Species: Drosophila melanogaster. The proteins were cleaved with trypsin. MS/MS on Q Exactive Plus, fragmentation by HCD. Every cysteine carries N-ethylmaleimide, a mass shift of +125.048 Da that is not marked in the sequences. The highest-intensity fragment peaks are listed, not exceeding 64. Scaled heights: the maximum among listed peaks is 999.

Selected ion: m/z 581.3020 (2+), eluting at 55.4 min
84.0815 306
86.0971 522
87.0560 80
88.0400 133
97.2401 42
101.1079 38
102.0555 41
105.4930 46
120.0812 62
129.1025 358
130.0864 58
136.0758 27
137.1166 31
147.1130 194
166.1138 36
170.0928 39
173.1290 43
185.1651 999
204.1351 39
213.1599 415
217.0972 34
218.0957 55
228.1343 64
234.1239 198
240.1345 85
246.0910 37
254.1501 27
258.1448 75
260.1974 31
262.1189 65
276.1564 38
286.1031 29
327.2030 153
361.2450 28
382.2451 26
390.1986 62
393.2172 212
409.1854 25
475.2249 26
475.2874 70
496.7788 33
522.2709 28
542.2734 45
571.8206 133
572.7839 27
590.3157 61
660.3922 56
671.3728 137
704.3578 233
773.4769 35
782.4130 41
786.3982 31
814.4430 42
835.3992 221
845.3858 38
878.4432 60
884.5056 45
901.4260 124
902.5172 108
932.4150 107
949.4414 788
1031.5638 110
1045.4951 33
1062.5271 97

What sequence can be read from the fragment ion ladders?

The precursor ion at m/z 581.3020 carries charge 2+, so its neutral mass is 1160.589 Da.

From a start of water plus a proton (19.018), the y ions read from the C-terminal end:
y1 147.1130: +128.0952 = K
y2 260.1974: +113.0844 = L/I
y3 361.2450: +101.0476 = T
y4 475.2874: +114.0424 = N
y5 590.3157: +115.0283 = D
y6 704.3578: +114.0421 = N
y7 835.3992: +131.0414 = M
y8 949.4414: +114.0422 = N
y9 1062.5271: +113.0857 = L/I
Going from the last y ion to the whole peptide (MH+): 99.07 = V

b series, N-terminal end first, starting from the mass of a proton (1.007):
b2 213.1599: +212.1526 = possibly L/I + V
b3 327.2030: +114.0431 = N

Match: VLNMNDNTLK, calculated mass 1160.586 Da. Note that the steps do not separate L from I.

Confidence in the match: very strong
Explained peaks: 185.1651 -> a2, 949.4414 -> y8, 86.0971 -> imm(L/I), 213.1599 -> b2, 129.1025 -> y1-H2O, 84.0815 -> imm(K-NH3), 704.3578 -> y6, 835.3992 -> y7, 147.1130 -> y1, 327.2030 -> b3, 88.0400 -> imm(D), 932.4150 -> y8-NH3, 1062.5271 -> y9, 87.0560 -> imm(N), 475.2874 -> y4, 228.1343 -> int LN, 590.3157 -> y5, 130.0864 -> y1-NH3, 218.0957 -> int NM-CO, 101.1079 -> imm(K), 246.0910 -> int NM, 1045.4951 -> y9-NH3, 260.1974 -> y2, 361.2450 -> y3, 572.7839 -> p-NH3(2+), 475.2249 -> y8(2+)